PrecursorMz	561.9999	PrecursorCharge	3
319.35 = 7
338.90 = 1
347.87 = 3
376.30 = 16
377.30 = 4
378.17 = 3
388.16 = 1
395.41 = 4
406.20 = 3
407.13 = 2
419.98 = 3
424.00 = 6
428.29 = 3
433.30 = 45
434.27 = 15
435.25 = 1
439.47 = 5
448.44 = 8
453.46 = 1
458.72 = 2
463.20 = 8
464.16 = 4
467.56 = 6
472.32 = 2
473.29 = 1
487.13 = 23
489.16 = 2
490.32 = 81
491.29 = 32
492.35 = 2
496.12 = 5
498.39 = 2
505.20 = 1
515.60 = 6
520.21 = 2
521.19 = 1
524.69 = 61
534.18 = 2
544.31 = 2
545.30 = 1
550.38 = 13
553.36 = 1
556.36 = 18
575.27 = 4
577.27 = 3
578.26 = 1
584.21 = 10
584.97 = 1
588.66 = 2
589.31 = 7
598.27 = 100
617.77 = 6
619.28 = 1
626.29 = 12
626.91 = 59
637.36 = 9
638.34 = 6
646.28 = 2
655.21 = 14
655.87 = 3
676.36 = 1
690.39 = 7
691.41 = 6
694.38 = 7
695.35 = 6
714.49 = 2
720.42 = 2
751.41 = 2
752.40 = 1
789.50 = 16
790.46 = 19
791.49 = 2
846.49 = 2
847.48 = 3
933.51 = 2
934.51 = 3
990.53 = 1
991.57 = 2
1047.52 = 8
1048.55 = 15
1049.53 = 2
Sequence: [+229.1629]-SLFLVGSGGFGGK[+229.1629] [almost certain]
Monoisotopic mass: 1682.9761 Da
Precursor error: +1.0 ppm
Explained intensity: 61%
Backbone bonds with an ion: 10 of 12
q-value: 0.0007
Protein's organism: Homo sapiens
Termini: one end was not made by the enzyme
Residues the ladder does not order: S1-F3
Assignments: 598.27 = b10(2+), 490.32 = y3, 524.69 = b9(2+), 433.30 = y2, 491.29 = y3 iso1, 556.36 = parent-18(3+), 376.30 = y1, 789.50 = b5, 434.27 = y2 iso1, 655.21 = b12(2+), 626.29 = b11(2+), 637.36 = y4, 448.44 = y8(2+), 1047.52 = b9, 694.38 = y5, 690.39 = b4, 377.30 = y1 iso1, 577.27 = b3, 472.32 = y3-18, 846.49 = b6, 751.41 = y6, 933.51 = b7, 990.53 = b8, 578.26 = b3 iso1

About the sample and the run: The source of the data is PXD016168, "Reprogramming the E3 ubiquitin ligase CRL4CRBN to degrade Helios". The sample was prepared from Homo sapiens. The sample: run type: fraction series; strain: Jurkat; material: cells; health: T-cell acute lymphoblastic leukemia cell line; time: 4 hours; tmt channels: vehicle (DMSO) x3, ALV1 1 µM, ALV2 1 µM; fraction: 6. For digestion, trypsin was used. Fragmentation: CID; instrument: Orbitrap Fusion Lumos. The fragment scans are low resolution (about ±0.5 m/z).